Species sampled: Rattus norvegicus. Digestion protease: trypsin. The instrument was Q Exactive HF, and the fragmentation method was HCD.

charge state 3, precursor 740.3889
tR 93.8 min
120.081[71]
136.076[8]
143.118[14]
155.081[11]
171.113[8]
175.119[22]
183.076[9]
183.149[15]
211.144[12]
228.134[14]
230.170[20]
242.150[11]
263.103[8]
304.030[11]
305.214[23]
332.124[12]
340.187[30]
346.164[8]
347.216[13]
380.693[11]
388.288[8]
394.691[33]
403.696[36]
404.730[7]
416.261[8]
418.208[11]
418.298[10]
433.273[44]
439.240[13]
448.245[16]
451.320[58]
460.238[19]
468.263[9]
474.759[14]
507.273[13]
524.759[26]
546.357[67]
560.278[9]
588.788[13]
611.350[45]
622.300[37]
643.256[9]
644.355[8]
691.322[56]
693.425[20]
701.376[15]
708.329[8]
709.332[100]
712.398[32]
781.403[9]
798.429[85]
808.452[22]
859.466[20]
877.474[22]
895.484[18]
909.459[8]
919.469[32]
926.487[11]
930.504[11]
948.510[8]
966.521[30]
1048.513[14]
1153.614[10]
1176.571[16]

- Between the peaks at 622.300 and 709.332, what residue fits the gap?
  The match is serine (S): gap 87.032, residue mass 87.032.

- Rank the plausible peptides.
  [TMTpro]-SDDSPLEAGLAFTC[Carbamidomethyl]K[TMTpro] (prob. 99%)

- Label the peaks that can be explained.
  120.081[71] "immonium F"
136.076[8] "unassigned"
143.118[14] "unassigned"
155.081[11] "unassigned"
171.113[8] "unassigned"
175.119[22] "unassigned"
183.076[9] "unassigned"
183.149[15] "unassigned"
211.144[12] "unassigned"
228.134[14] "unassigned"
230.170[20] "unassigned"
242.150[11] "int(AGL)"
263.103[8] "unassigned"
304.030[11] "unassigned"
305.214[23] "cleaved tag"
332.124[12] "unassigned"
340.187[30] "int(PLE)"
346.164[8] "unassigned"
347.216[13] "unassigned"
380.693[11] "unassigned"
388.288[8] "unassigned"
394.691[33] "unassigned"
403.696[36] "unassigned"
404.730[7] "unassigned"
416.261[8] "unassigned"
418.208[11] "unassigned"
418.298[10] "unassigned"
433.273[44] "unassigned"
439.240[13] "unassigned"
448.245[16] "unassigned"
451.320[58] "y1"
460.238[19] "unassigned"
468.263[9] "unassigned"
474.759[14] "unassigned"
507.273[13] "b2"
524.759[26] "unassigned"
546.357[67] "unassigned"
560.278[9] "unassigned"
588.788[13] "unassigned"
611.350[45] "y2"
622.300[37] "b3"
643.256[9] "unassigned"
644.355[8] "unassigned"
691.322[56] "b4-H2O"
693.425[20] "unassigned"
701.376[15] "unassigned"
708.329[8] "unassigned"
709.332[100] "b4"
712.398[32] "y3"
781.403[9] "unassigned"
798.429[85] "unassigned"
808.452[22] "unassigned"
859.466[20] "y4"
877.474[22] "unassigned"
895.484[18] "unassigned"
909.459[8] "unassigned"
919.469[32] "b6"
926.487[11] "unassigned"
930.504[11] "y5"
948.510[8] "unassigned"
966.521[30] "unassigned"
1048.513[14] "b7"
1153.614[10] "unassigned"
1176.571[16] "b9"

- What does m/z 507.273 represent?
  Peak at m/z 507.273, assigned b2: the first 2 residues (SD), charge 1+.